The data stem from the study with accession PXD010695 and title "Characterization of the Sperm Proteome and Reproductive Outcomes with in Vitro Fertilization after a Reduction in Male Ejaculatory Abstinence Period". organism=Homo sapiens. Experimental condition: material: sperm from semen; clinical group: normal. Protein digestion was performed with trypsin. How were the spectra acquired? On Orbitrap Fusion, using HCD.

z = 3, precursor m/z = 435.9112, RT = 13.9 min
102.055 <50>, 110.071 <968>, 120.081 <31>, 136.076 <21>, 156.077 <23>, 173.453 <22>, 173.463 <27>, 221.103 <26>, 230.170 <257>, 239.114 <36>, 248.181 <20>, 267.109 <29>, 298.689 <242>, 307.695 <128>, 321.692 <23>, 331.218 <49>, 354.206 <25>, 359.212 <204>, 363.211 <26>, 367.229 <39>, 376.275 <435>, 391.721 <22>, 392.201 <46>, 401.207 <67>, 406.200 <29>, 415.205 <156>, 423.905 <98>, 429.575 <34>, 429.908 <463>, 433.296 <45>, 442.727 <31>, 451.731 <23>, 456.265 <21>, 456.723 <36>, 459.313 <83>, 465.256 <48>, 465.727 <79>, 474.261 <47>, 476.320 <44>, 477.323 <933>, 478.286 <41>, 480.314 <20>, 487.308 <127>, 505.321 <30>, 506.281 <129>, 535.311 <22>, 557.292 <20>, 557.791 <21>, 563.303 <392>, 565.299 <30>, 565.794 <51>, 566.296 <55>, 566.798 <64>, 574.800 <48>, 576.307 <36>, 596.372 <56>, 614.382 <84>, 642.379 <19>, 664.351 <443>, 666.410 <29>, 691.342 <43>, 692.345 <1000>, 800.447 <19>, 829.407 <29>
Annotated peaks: 692.345 -> b4; 110.071 -> immonium H; 477.323 -> y2; 429.908 -> parent-H2O 3+; 664.351 -> a4; 376.275 -> y1; 563.303 -> b3; 230.170 -> whole tag; 298.689 -> y3-H2O 2+; 359.212 -> b1; 415.205 -> b5 2+; 506.281 -> b2; 307.695 -> y3 2+; 614.382 -> y3; 459.313 -> y2-H2O; 465.727 -> b6 2+; 596.372 -> y3-H2O; 102.055 -> immonium E; 331.218 -> a1; 465.256 -> y6-H2O 2+; 474.261 -> y6 2+; 478.286 -> a2; 456.723 -> b6-H2O 2+; 239.114 -> int(HT); 120.081 -> immonium F; 267.109 -> int(EH); 829.407 -> b5; 406.200 -> b5-H2O 2+; 221.103 -> int(HT-H2O); 363.211 -> y4-H2O 2+; 535.311 -> a3; 391.721 -> y5-H2O 2+; 800.447 -> y5
Possible identities:
1. (tmt)-EFGEHTK(tmt) | very strong
Precursor mass error: -1.0 ppm | Share of listed intensity explained: 85% | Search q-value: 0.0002 | Protein: 85/88 kDa calcium-independent phospholipase A2 (PLA2G6, O60733) | Position in protein: 567-573 | Organism: Homo sapiens | Precursor neutral mass: 1304.712 Da